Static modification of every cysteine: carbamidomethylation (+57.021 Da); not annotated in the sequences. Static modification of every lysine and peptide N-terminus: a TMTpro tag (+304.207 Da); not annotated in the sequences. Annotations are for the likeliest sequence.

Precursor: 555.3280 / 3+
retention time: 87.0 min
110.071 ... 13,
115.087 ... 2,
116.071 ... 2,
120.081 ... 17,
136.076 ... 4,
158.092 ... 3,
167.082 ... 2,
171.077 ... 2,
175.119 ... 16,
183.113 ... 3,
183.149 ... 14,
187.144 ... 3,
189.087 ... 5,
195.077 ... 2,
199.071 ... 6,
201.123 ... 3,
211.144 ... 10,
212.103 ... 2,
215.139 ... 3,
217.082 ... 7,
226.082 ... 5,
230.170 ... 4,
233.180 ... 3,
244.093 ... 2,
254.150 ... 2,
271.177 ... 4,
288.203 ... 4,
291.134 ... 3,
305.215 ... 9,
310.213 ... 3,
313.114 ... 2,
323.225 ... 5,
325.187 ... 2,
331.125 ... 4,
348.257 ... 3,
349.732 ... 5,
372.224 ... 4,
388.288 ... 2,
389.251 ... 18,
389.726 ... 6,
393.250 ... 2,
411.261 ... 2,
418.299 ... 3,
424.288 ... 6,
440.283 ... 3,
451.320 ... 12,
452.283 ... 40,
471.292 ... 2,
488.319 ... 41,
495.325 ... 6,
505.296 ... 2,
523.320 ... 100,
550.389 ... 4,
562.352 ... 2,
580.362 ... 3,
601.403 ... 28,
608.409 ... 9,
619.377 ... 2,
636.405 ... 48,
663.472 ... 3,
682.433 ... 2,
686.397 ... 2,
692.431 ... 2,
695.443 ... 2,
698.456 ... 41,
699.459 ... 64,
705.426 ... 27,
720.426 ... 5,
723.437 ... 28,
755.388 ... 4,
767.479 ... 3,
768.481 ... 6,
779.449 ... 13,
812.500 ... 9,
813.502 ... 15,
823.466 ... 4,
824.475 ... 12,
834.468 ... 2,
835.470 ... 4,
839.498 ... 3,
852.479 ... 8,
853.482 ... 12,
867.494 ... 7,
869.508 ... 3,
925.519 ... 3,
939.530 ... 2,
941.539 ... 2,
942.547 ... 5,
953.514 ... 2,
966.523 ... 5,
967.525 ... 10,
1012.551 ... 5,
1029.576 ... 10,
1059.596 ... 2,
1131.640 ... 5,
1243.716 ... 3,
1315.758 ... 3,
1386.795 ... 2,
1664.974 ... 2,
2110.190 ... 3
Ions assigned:
175.119	y1
288.203	y2
389.251	y3
488.319	y4
601.403	y5
698.456	y6
349.732	y6 2+
812.500	y7
941.539	y8
452.283	b1
523.320	b2
636.405	b3
723.437	b4
852.479	b5
966.523	b6
158.092	y1-NH3
271.177	y2-NH3
372.224	y3-NH3
471.292	y4-NH3
705.426	b4-H2O
834.468	b5-H2O
424.288	a1
495.325	a2
608.409	a3
695.443	a4
183.113	internal IS-H2O
183.149	internal PL-CO
187.144	internal TL-CO
189.087	internal SE-CO
199.071	internal SE-H2O
201.123	internal IS
211.144	internal PL
212.103	internal NP
215.139	internal TL
217.082	internal SE
226.082	internal EN-H2O
244.093	internal EN
310.213	internal PLV
313.114	internal SEN-H2O
325.187	internal NPL
331.125	internal SEN
411.261	internal PLVT
120.081	Imm-F
305.215	tag ion
Assignment: FAISENPLVTLR
Estimated confidence: confident
Mass error: -0.5 ppm
Bonds covered: 11 of 11
Residues the ladder does not order: none

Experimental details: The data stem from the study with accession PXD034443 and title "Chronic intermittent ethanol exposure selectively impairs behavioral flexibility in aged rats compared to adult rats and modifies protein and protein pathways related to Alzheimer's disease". In terms of species, the sample is from Rattus norvegicus. Recorded for this sample: material: hippocampus; time: aged (70 weeks old at start); tmt mix: ethanol gavage and water gavage rats; fraction: 14. Protease: trypsin. MS instrument: Q Exactive HF.